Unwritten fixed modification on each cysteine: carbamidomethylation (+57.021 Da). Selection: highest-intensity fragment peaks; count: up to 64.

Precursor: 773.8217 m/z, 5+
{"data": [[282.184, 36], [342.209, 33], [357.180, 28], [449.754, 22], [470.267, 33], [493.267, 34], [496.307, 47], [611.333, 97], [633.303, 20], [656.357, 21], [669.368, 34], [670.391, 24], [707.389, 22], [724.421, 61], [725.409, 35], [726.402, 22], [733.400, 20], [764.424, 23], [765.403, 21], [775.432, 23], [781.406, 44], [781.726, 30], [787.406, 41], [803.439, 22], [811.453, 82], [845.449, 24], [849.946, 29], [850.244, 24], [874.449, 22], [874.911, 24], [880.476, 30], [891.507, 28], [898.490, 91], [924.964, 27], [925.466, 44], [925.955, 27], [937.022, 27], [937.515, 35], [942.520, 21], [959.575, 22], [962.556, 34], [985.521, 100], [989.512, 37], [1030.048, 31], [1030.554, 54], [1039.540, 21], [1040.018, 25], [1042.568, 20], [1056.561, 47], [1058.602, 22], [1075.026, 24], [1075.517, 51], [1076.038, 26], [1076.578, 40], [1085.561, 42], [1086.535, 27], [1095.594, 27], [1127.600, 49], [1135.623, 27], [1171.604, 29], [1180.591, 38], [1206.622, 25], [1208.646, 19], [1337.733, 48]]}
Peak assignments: [(282.184, "internal PIA"), (342.209, "b3+"), (357.180, "internal DLQ"), (449.754, "y8++"), (470.267, "b4+"), (493.267, "y9++"), (496.307, "y4+"), (611.333, "y5+"), (656.357, "b5+"), (669.368, "y13++"), (707.389, "y6-NH3+"), (724.421, "y6+"), (811.453, "y7+"), (880.476, "y8-H2O+"), (898.490, "y8+"), (985.521, "y9+"), (1039.540, "y10-NH3+"), (1056.561, "y10+"), (1095.594, "y21++"), (1127.600, "y11+"), (1337.733, "y13+")]
Peptide candidates:
1. LDLQWSLEGHQLGVVSVDISHTLPIAASSSLDAHIR - good
PTMs: none
Molecular formula: C171H274N48O54
Calculated monoisotopic mass: 3864.0170 Da
Intensity explained: 44%
Bond coverage: 13 of 35
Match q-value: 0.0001
Source protein: Superkiller complex protein 8 (SKIC8, Q9GZS3)
Position in protein: 54-89
Precursor neutral mass: 3864.072 Da

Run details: In terms of species, the sample is from Homo sapiens. The sample: strain: HK-2; material: cells; treatment: sodium oxalate. The protein sample was treated with trypsin for digestion. For these measurements the instrument was Q Exactive and fragmentation was done by HCD.